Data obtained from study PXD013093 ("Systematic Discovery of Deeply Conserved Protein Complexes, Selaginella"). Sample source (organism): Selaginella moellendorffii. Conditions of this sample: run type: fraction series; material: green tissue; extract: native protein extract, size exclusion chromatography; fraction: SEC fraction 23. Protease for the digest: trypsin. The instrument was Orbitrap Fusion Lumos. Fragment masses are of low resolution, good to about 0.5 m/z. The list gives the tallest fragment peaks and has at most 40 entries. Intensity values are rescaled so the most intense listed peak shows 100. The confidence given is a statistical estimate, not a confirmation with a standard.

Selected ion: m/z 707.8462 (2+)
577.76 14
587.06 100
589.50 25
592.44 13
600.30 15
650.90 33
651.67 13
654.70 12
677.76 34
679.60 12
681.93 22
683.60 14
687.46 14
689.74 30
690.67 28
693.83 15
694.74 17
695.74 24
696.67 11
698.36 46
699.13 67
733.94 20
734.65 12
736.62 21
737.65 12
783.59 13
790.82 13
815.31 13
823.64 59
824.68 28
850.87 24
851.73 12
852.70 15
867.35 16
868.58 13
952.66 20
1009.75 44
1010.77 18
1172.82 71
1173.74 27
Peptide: LEYGESFSDIVR [99%]
PTMs: none
Formula: C63H95N15O22
Monoisotopic mass: 1413.6776 Da
Matched intensity: 51%
Bonds covered: 6 of 11
Peak identities: y5+ = 589.50; y6+ = 736.62; y7+ = 823.64; y8+ = 952.66; y9+ = 1009.75; y10+ = 1172.82; y10++ = 587.06; b5+ = 592.44; b6+ = 679.60; precursor-H2O++ = 699.13; y6+ M+1 = 737.65; y7+ M+1 = 824.68; y9+ M+1 = 1010.77; y10+ M+1 = 1173.74